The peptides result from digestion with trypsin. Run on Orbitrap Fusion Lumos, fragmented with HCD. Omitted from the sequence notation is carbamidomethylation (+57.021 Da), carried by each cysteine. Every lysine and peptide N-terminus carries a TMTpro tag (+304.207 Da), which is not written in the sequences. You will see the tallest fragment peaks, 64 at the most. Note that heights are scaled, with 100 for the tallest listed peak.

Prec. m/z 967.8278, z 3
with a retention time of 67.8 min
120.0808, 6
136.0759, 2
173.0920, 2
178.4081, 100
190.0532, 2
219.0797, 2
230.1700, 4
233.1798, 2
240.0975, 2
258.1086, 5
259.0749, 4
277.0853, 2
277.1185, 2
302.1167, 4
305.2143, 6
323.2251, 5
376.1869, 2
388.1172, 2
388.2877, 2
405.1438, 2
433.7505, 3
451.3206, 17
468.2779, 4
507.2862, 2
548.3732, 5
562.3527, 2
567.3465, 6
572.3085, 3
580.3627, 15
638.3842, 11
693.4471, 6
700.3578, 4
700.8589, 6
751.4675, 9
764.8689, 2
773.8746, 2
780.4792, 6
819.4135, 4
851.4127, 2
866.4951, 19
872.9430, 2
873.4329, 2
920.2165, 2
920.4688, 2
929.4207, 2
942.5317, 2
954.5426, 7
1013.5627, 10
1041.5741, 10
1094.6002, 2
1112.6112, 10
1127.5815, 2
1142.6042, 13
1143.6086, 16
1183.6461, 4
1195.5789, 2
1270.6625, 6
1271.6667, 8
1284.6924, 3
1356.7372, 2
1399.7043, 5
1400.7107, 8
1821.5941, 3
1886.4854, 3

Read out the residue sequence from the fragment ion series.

From precursor m/z 967.8278 and charge 3+, the neutral mass comes to 2900.462 Da.

y series, read from the C-terminus, beginning at water plus a proton (19.018):
y1 451.3206: +432.3028 = K(+304.21)
y2 580.3627: +129.0421 = E
y3 693.4471: +113.0844 = L/I
y4 780.4792: +87.0321 = S
y6 954.5426: +174.0634 = maybe S + S
y7 1041.5741: +87.0315 = S
y8 1112.6112: +71.0371 = A
y9 1183.6461: +71.0349 = A
y10 1284.6924: +101.0463 = T
Remaining mass between the last y ion and MH+: 1616.78 = a gap, not read here

In the b series, reading runs from the N-terminus and begins at a proton (1.007):
b1 468.2779: +467.2706 = Y with the terminal +304.21
b2 567.3465: +99.0686 = V
b3 638.3842: +71.0377 = A
b4 751.4675: +113.0833 = L/I
b5 866.4951: +115.0276 = D
b6 1013.5627: +147.0676 = F
b7 1142.6042: +129.0415 = E
b8 1270.6625: +128.0583 = Q
b9 1399.7043: +129.0418 = E

Joining the ladders at b 1399.7043 and y 1284.6924: 218.08 = a gap that may be A + M(+15.99), or M + S (this step gives no order)

That gives YVALDFEQE[218.08 Da]TAAS[174.0634 Da]SLEK; these steps do not settle the rest. L = Leu or Ile.

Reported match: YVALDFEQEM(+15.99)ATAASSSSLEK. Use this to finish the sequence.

218.08: M(+15.99)A, 218.073 by calculation
174.0634: SS, 174.064 by calculation
Peptide mass: 2900.461 Da (calculated).

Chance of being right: 99%
Ions assigned: b5 = 866.4951, y1 = 451.3206, b7 M+1 = 1143.6086, y2 = 580.3627, b7 = 1142.6042, b3 = 638.3842, y7 = 1041.5741, b6 = 1013.5627, y8 = 1112.6112, b4 = 751.4675, b9 M+1 = 1400.7107, b8 M+1 = 1271.6667, y6 = 954.5426, y3 = 693.4471, y4 = 780.4792, imm(F) = 120.0808, b8 = 1270.6625, b2 = 567.3465, tag ion = 305.2143, int(EQ) = 258.1086, b9 = 1399.7043, y9 = 1183.6461, int(EM(+15.99)-H2O) = 259.0749, b1 = 468.2779, y10 = 1284.6924, int(FE) = 277.1185, int(EM(+15.99)) = 277.0853, int(M(+15.99)A) = 219.0797, int(QEM(+15.99)) = 405.1438, int(AT) = 173.0920, y2-H2O = 562.3527, int(LDF) = 376.1869, y8-H2O = 1094.6002, imm(Y) = 136.0759, int(EQ-H2O) = 240.0975